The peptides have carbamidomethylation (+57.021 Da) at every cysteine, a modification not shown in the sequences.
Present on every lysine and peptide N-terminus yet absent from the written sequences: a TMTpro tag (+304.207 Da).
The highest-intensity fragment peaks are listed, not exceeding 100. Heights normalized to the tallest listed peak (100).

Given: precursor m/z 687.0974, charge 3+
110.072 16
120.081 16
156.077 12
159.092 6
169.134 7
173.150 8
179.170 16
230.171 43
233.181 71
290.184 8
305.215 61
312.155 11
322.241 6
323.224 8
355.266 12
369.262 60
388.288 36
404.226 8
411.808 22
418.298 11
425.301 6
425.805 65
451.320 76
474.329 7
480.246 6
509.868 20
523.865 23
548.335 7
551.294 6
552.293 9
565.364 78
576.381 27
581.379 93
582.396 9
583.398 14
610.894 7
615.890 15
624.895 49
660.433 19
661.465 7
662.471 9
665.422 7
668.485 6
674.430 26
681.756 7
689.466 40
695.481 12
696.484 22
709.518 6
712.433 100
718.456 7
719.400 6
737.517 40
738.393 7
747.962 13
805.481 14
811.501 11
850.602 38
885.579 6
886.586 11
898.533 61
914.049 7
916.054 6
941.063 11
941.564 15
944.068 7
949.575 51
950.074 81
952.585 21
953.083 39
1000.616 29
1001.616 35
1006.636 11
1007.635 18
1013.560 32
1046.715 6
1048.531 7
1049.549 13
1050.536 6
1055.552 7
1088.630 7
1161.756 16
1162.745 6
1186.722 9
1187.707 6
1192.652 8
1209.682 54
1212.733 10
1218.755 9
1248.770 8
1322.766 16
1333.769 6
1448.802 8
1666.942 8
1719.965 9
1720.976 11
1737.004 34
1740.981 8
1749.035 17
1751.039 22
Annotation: y1 +K 451.320 | y2 +N 565.364 | y3 +F 712.433 | y4 +V 811.501 | y5 +S 898.533 | y6 +D 1013.560 | y8 +PV 1209.682 | y9 +L 1322.766 | b1 +K 737.517 | b1²⁺ 369.262 | b2 +L 850.602 | b2²⁺ 425.805 | b3²⁺ +P 474.329 | b4 +V 1046.715 | b4²⁺ 523.865 | b5 +D 1161.756 | b5²⁺ 581.379 | b6²⁺ +S 624.895 | b7²⁺ +V 674.430 | b8²⁺ +F 747.962 | y2-NH3 548.335 | y8-NH3 1192.652 | b6-H2O²⁺ 615.890 | b7-H2O²⁺ 665.422 | a1 709.518 | int PVD 312.155 | immonium F 120.081 | intact tag 305.215
Match: KLPVDSVFNK - confident
Mods: only the fixed ones
Molecular formula: C77[13C]21H162N16[15N]6O24
Mass error: +2.2 ppm
Share of listed intensity explained: 47%
Bonds covered: 9 of 9
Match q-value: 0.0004
Protein match: RNA-binding protein 25 (RBM25, P49756)
Protein's organism: Homo sapiens

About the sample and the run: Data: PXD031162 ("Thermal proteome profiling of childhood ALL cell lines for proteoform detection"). Organism: Homo sapiens. Sample conditions: material: cells; health: childhood B cell precursor acute lymphoblastic leukemia; extract: soluble protein after heat treatment; fraction: 55. The digest was prepared with trypsin. The peptide ions were fragmented by HCD; the mass spectrometer was Q Exactive HF.